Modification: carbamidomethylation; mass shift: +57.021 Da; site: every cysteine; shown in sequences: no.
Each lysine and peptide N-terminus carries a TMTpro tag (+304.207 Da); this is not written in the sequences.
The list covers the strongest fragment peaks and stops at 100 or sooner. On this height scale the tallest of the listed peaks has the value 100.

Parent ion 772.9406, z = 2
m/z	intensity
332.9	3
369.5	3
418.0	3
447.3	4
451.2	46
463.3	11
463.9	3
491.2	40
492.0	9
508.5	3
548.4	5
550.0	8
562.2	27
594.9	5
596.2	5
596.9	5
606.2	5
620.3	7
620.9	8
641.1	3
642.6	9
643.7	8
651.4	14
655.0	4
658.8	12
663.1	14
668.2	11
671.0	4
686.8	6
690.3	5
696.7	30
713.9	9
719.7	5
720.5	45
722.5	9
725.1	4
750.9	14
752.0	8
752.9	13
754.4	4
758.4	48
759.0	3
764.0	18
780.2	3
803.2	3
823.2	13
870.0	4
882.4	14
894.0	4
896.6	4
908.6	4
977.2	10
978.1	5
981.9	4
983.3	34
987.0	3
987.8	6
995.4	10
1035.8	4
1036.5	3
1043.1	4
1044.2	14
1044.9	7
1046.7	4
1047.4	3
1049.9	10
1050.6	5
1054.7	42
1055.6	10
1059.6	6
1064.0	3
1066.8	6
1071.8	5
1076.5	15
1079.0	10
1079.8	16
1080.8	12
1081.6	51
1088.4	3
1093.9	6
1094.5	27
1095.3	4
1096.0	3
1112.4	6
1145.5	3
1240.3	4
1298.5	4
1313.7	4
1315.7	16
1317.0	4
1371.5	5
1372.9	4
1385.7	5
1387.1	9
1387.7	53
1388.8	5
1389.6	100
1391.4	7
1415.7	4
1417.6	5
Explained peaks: [(451.2, "y1"), (1054.7, "y7"), (491.2, "b1"), (983.3, "y6"), (1094.5, "b7"), (562.2, "b2"), (764.0, "parent-H2O++"), (1076.5, "b7-H2O"), (882.4, "y5"), (663.1, "b3"), (651.4, "y3"), (823.2, "b4"), (463.3, "a1"), (995.4, "b6"), (977.2, "b6-H2O"), (1055.6, "y7 iso1"), (722.5, "y4"), (978.1, "b6-H2O iso1"), (1036.5, "y7-H2O")]
Peptide candidates:
- WATCATVK [confident, 99%]
Modified residues: only the fixed ones | Molecular formula: C57[13C]14H115N13[15N]4O18S | Precursor error: -0.7 ppm | Explained intensity: 32% | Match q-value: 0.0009 | Organism: Homo sapiens

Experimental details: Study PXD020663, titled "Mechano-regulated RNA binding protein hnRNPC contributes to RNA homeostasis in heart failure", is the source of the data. This sample is of Homo sapiens origin. Peptides were produced with trypsin as the protease. Acquired on Orbitrap Fusion Lumos with CID. Fragment masses are of low resolution, good to about 0.5 m/z.